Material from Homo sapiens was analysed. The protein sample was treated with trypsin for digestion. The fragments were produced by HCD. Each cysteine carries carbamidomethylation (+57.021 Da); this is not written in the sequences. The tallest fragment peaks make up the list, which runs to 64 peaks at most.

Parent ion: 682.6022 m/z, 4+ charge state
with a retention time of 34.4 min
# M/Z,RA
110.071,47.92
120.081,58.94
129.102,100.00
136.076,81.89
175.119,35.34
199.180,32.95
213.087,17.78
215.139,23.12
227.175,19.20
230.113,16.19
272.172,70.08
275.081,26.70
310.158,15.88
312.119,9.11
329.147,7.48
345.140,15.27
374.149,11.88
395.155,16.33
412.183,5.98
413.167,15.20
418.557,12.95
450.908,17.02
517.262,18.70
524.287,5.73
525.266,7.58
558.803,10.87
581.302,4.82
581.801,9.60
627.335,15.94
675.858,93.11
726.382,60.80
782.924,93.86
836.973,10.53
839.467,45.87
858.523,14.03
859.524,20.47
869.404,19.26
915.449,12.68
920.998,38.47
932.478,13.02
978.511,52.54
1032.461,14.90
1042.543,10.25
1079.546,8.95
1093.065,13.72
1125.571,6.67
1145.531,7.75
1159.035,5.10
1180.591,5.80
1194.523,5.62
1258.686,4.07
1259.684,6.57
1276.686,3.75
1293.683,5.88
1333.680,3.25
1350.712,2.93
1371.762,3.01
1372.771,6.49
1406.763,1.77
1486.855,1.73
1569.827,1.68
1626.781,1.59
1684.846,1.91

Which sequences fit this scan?
* QAETLTQDYIITPHALPMFREPR (prob. 99%)

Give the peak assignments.
110.071 -> imm H, 120.081 -> imm F, 136.076 -> imm Y, 175.119 -> y1, 199.180 -> II-CO internal, 215.139 -> TL internal, 227.175 -> II internal, 230.113 -> TQ internal, 272.172 -> y2, 312.119 -> b3-NH3, 329.147 -> b3, 345.140 -> TQD internal, 412.183 -> b4-H2O, 413.167 -> b4-NH3, 418.557 -> y10 3+, 450.908 -> y11 3+, 525.266 -> b5-H2O, 558.803 -> y9 2+, 627.335 -> y10 2+, 675.858 -> y11 2+, 726.382 -> y12 2+, 782.924 -> y13 2+, 839.467 -> y14 2+, 869.404 -> b8-H2O, 915.449 -> y7-NH3, 920.998 -> y15 2+, 932.478 -> y7, 978.511 -> y16 2+, 1032.461 -> b9-H2O, 1042.543 -> y17 2+, 1093.065 -> y18 2+, 1333.680 -> y11-NH3, 1350.712 -> y11

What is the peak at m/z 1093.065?
The peak at m/z 1093.065 is y18 2+: the last 18 residues (TQDYIITPHALPMFREPR), charge 2+.

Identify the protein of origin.
WD repeat-containing protein 70 (WDR70, Q9NW82), residues 521 to 543.

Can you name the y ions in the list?
y1, y2, y7, y9, y10, y11, y12, y13, y14, y15, y16, y17 and y18.

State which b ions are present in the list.
b3.